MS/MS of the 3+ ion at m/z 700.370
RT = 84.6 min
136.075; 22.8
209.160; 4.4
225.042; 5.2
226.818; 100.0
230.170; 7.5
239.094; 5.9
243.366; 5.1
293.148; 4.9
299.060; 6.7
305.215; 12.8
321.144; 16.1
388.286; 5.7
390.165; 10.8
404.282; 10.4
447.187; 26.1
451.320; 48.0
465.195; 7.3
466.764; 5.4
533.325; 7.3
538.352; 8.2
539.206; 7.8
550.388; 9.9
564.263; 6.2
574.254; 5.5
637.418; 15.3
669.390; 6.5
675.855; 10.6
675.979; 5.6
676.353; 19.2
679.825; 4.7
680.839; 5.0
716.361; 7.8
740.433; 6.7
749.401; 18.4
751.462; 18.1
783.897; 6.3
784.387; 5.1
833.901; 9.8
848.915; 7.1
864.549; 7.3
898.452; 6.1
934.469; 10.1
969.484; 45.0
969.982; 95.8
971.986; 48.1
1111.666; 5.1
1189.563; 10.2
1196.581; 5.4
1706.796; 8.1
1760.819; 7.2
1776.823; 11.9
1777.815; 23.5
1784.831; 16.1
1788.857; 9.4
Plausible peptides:
  [TMTpro]-VETDFAAEVAAMSK[TMTpro] plus a sodium ion in place of a proton (+21.982 Da), site not determined, probability 90%
Precursor neutral mass: 2098.088 Da
Peak labels: 451.320 = y1 +K[TMTpro] | 538.352 = y2 +S | 669.390 = y3 +M | 740.433 = y4 +A | 675.855 = y10 2+ | 783.897 = y12 2+ +TD | 404.282 = b1 +[TMTpro]-V | 533.325 = b2 +E | 749.401 = b4 +TD | 1189.563 = b8 | 305.215 = tag ion

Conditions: Digestion protease: trypsin. Acquisition was done on Orbitrap Fusion Lumos.